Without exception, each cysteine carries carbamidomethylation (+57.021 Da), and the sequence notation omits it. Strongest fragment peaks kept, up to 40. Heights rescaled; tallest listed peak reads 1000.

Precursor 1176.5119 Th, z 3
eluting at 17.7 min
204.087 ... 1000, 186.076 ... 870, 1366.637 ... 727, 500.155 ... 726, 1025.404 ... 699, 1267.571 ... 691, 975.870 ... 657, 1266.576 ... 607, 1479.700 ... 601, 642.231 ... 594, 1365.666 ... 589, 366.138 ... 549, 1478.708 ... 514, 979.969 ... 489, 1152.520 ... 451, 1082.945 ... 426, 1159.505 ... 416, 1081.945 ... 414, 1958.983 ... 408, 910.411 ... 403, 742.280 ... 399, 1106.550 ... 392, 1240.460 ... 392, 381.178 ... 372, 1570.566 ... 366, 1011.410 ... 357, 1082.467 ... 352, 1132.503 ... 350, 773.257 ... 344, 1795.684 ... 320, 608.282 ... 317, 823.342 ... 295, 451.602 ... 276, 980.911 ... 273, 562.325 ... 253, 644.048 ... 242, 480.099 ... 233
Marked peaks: 381.178 (PGPE internal), 500.155 (b4), 562.325 (y5), 642.231 (b6), 742.280 (b13++), 773.257 (b7), 975.870 (b18++), 1025.404 (b19++), 1081.945 (b20++), 1152.520 (y10), 1240.460 (b11), 1266.576 (y11), 1267.571 (y11 isotope), 1365.666 (y12), 1478.708 (y13), 1479.700 (y13 isotope), 1570.566 (b14)
Candidate peptides:
- CSHDAAMSQN[+0.9840]HQDSPGPEVIVNNQCSTSSLQK 75%
- CSHDAAMSQ[+0.9840]NHQDSPGPEVIVNNQCSTSSLQK 10%
The doubt is over which residue is modified.
From protein: A-kinase anchor protein 4 (AKAP4, A0A8U0MUB6)
Residues: 734-765
Measured neutral mass: 3526.514 Da

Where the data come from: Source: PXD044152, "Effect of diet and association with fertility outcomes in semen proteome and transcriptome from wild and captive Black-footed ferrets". Species sampled: Mustela nigripes. Recorded for this sample: material: semen (pooled by diet group); method: C18 nanoLC 60 min, Orbitrap Exploris 480, data-dependent acquisition. Digestion: trypsin.